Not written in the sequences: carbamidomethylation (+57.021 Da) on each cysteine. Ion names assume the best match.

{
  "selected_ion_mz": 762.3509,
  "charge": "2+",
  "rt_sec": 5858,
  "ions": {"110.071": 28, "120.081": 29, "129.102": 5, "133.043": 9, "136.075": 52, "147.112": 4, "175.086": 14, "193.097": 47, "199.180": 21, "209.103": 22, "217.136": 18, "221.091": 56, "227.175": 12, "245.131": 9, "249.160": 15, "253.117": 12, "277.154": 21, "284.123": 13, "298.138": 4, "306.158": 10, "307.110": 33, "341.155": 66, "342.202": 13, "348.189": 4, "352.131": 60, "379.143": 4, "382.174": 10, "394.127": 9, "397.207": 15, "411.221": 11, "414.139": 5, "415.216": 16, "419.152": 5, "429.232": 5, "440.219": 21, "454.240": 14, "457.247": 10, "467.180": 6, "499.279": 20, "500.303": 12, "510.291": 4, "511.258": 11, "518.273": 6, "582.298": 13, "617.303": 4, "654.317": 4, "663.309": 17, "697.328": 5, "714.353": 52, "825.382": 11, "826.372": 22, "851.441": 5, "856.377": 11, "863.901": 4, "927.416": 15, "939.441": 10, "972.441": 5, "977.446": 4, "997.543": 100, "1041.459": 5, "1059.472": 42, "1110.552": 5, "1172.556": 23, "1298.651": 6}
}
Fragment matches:
110.07  imm. H
136.08  imm. Y
193.10  a2
209.10  int(HA)
217.14  int(ML-CO)
221.09  b2
245.13  int(ML)
249.16  int(YI-CO)
277.15  int(YI)
341.16  y3
352.13  b3
454.24  y4
582.30  int(PYIHA)
617.30  y5
697.33  y6-NH3
714.35  y6
825.38  y7-H2O
826.37  y7-NH3
972.44  y8
1041.46  y9-H2O
1059.47  y9
1172.56  y10
Candidates:
1. GYMLSEEPYIHAN - very likely
PTMs: none
Chemical formula: C68H98N16O22S
Error: +7.2 ppm
Share of listed intensity explained: 52%
Cleavages seen: 8 of 12
Protein match: DNA topoisomerase 2-binding protein 1 (TOPBP1, Q92547)
Residues: 434-446
Measured neutral mass: 1522.687 Da
Order taken from the database: G1-Y2, H11-N13

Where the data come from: The sample was obtained from Homo sapiens. Recorded for this sample: strain: K562; treatment: none (nuclear proteome); extract: nuclear extract, FASP digest; method: label-free, SAX fractionation; fraction: SAX pH 5. Fragmentation by HCD.